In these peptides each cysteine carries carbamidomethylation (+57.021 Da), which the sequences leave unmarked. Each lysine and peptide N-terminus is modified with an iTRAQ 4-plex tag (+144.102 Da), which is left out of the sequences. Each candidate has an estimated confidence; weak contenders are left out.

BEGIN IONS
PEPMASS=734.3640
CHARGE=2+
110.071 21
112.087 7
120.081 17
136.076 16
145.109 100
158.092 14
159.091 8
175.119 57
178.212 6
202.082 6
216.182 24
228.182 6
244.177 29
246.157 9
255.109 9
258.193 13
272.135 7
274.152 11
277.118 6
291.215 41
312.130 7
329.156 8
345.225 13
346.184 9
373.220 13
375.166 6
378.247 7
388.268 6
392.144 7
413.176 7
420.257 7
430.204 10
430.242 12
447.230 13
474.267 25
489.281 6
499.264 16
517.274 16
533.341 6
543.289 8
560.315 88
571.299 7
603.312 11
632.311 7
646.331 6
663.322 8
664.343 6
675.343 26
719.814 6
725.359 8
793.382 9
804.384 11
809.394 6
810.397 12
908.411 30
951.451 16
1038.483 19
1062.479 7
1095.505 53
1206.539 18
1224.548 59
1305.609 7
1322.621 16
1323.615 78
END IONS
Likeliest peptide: VEGSFEDLTGNR [0.99]
Share of listed intensity explained: 66%
Bonds covered: 10 of 11
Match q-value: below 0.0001
Protein's organism: Mus musculus
Order not shown by the fragments: G10-N11
Labelled peaks: 175.119 [y1]; 346.184 [y3]; 447.230 [y4]; 560.315 [y5]; 675.343 [y6]; 804.384 [y7]; 951.451 [y8]; 1038.483 [y9]; 1095.505 [y10]; 1224.548 [y11]; 244.177 [b1]; 373.220 [b2]; 430.242 [b3]; 517.274 [b4]; 664.343 [b5]; 793.382 [b6]; 908.411 [b7]; 158.092 [y1-NH3]; 272.135 [y2-NH3]; 329.156 [y3-NH3]; 430.204 [y4-NH3]; 543.289 [y5-NH3]; 1206.539 [y11-H2O]; 499.264 [b4-H2O]; 646.331 [b5-H2O]; 216.182 [a1]; 345.225 [a2]; 489.281 [a4]; 725.359 [parent-H2O++]; 277.118 [int FE]; 392.144 [int FED]; 112.087 [imm R-NH3]; 120.081 [imm F]; 145.109 [intact tag]

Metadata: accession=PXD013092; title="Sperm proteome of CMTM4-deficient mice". The sample was taken from Mus musculus. The sample: material: sperm; itraq mix: Cmtm4 knockout and wild type. Protease for the digest: trypsin. Measurements were performed with Q Exactive as the instrument.